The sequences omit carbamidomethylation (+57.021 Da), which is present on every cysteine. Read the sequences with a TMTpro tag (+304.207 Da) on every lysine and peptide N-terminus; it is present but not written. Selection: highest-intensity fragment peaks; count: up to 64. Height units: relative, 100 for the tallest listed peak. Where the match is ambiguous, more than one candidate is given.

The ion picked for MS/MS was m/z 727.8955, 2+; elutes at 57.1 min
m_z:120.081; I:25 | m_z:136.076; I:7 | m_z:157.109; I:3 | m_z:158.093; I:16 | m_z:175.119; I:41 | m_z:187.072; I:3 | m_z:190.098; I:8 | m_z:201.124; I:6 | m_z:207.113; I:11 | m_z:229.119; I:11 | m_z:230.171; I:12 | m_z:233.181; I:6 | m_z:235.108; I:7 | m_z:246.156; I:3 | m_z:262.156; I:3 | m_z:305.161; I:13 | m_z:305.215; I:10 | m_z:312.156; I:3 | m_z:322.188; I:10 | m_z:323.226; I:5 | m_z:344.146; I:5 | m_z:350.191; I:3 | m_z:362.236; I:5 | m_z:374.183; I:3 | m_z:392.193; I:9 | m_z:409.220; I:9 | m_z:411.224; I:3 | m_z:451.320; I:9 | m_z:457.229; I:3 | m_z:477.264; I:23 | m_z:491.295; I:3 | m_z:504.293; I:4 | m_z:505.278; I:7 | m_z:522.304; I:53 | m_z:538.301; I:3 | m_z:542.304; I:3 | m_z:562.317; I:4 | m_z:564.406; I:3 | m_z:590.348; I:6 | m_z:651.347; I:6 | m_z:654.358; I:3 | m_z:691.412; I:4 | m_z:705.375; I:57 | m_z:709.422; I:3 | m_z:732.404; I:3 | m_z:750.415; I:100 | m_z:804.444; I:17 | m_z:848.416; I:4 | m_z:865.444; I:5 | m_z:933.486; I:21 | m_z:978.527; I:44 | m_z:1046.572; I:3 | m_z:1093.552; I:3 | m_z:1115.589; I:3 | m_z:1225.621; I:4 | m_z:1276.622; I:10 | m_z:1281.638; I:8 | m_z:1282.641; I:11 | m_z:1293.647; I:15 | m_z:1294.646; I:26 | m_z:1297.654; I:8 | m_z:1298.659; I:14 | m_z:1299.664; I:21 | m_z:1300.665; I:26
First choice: GDLDVELSFR
Confidence in the match: 99%
Elemental formula: C58[13C]7H104N14[15N]2O21 | Precursor error: +1.9 ppm | Bond coverage: 9 of 9 | Protein: Vinexin (Sorbs3, A6HTJ5) | Protein positions: 530-539 | Species: Rattus norvegicus | Stretches of unproven order: none
Marked peaks: 750.415 -> y6, 705.375 -> b4, 522.304 -> y4, 978.527 -> y8, 175.119 -> y1, 120.081 -> F immonium, 477.264 -> b2, 933.486 -> b6, 804.444 -> b5, 158.093 -> y1-17, 305.161 -> y2-17, 207.113 -> int SF-28, 229.119 -> int DL, 305.215 -> whole tag, 322.188 -> y2, 409.220 -> y3, 392.193 -> y3-17, 235.108 -> int SF, 505.278 -> y4-17, 651.347 -> y5, 590.348 -> b3, 201.124 -> int LS, 865.444 -> y7, 344.146 -> int DLD, 362.236 -> b1, 848.416 -> y7-17, 504.293 -> y4-18, 157.109 -> y1-18, 1093.552 -> y9, 1115.589 -> b8-18, 732.404 -> y6-18, 1046.572 -> b7, 457.229 -> int LDVE

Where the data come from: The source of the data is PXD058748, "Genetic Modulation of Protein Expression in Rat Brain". Species of origin: Rattus norvegicus. Recorded for this sample: material: whole brain. The enzyme used for digestion was trypsin. How were the spectra acquired? On Orbitrap Fusion, using HCD.